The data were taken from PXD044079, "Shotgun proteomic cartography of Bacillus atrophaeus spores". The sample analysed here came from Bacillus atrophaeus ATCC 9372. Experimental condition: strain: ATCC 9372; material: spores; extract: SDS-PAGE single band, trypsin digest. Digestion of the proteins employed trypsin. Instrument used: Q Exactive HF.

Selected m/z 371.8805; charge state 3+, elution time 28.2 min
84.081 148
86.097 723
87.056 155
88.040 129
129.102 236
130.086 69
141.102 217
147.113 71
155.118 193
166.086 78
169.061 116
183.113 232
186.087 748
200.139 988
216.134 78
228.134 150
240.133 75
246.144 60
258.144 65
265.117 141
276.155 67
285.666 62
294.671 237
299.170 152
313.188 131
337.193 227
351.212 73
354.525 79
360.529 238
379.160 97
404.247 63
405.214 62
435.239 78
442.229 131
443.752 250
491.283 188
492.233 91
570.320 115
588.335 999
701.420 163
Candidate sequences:
1. NIANLPSKEK, 99%
Modified residues: none
Elemental formula: C48H84N14O16
Precursor mass error: +0.6 ppm
Share of listed intensity explained: 76%
Backbone bonds with an ion: 8 of 9
Protein: Oxalate decarboxylase (BATR1942_14555, A0ABN3ZFJ5)
Protein's organism: Bacillus atrophaeus
Precursor neutral mass: 1112.620 Da
Labelled peaks:
84.081 148 immonium K-NH3
86.097 723 immonium L/I
87.056 155 a1+
88.040 129 unknown
129.102 236 y1-H2O+
130.086 69 y1-NH3+
141.102 217 unknown
147.113 71 y1+
155.118 193 unknown
166.086 78 unknown
169.061 116 unknown
183.113 232 unknown
186.087 748 internal AN
200.139 988 a2+
216.134 78 internal SK
228.134 150 b2+
240.133 75 unknown
246.144 60 y4++
258.144 65 y2-H2O+
265.117 141 unknown
276.155 67 y2+
285.666 62 y5-H2O++
294.671 237 y5++
299.170 152 b3+
313.188 131 internal PSK
337.193 227 unknown
351.212 73 y6++
354.525 79 unknown
360.529 238 unknown
379.160 97 unknown
404.247 63 y3+
405.214 62 unknown
435.239 78 y8-NH3++
442.229 131 internal PSKE
443.752 250 y8++
491.283 188 y4+
492.233 91 unknown
570.320 115 y5-H2O+
588.335 999 y5+
701.420 163 y6+